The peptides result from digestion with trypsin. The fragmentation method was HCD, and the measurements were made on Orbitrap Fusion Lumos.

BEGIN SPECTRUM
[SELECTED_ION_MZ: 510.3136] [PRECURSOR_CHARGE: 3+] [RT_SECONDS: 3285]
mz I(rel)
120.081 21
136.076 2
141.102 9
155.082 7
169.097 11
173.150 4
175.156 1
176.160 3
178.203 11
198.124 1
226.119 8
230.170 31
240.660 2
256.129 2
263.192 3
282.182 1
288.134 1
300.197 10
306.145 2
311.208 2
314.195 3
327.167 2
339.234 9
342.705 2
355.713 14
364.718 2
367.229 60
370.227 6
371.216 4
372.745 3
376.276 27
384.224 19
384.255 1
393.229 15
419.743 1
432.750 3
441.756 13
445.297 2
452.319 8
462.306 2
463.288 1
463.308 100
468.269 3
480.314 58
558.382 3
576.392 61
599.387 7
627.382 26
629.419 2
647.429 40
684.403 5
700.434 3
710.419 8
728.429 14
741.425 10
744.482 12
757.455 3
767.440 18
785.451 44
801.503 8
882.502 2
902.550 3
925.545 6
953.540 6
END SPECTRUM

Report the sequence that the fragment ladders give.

A precursor at m/z 510.3136 with charge 3+ means a neutral mass of 1527.919 Da.

From a start of water plus a proton (19.018), the y ions read from the C-terminal end:
y1 376.276: +357.258 = K(+229.16)
y2 463.308: +87.032 = S
y3 576.392: +113.084 = L/I
y4 647.429: +71.037 = A
y5 744.482: +97.053 = P
y6 801.503: +57.021 = G
y7 902.550: +101.047 = T
From the last y ion up to MH+: 626.38 = residues left unassigned

b series read N-terminus first; origin at a proton (1.007):
b1 367.229: +366.222 = H with the terminal +229.16
b2 480.314: +113.085 = L/I
b3 627.382: +147.068 = F
b4 728.429: +101.047 = T
b5 785.451: +57.022 = G
b6 882.502: +97.051 = P
b7 953.540: +71.038 = A
Taking water and the last b ion from MH+ leaves 557.38 = residues left unassigned

The matching sequence is [TMT6plex]-HLFTGPALSK[TMT6plex], which has a calculated mass of 1527.918 Da. Caveat: nothing in these steps tells L from I.

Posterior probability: 0.99
Peak annotations:
120.08 immonium F
141.10 internal PA-CO
155.08 internal GP
169.10 internal PA
226.12 internal GPA
230.17 cleaved tag
240.66 b2^2
256.13 internal TGP
282.18 internal PAL
288.13 internal FTG-H2O
306.15 internal FTG
314.20 b3^2
327.17 internal TGPA
339.23 a1
355.71 b4-H2O^2
364.72 b4^2
367.23 b1
372.75 y5^2
376.28 y1
384.22 b5-H2O^2
393.23 b5^2
432.75 b6-H2O^2
441.76 b6^2
445.30 y2-H2O
452.32 a2
462.31 b2-H2O
463.31 y2
468.27 b7-H2O^2
480.31 b2
558.38 y3-H2O
576.39 y3
599.39 a3
627.38 b3
629.42 y4-H2O
647.43 y4
700.43 a4
710.42 b4-H2O
728.43 b4
744.48 y5
757.46 a5
767.44 b5-H2O
785.45 b5
801.50 y6
882.50 b6
902.55 y7
925.55 a7
953.54 b7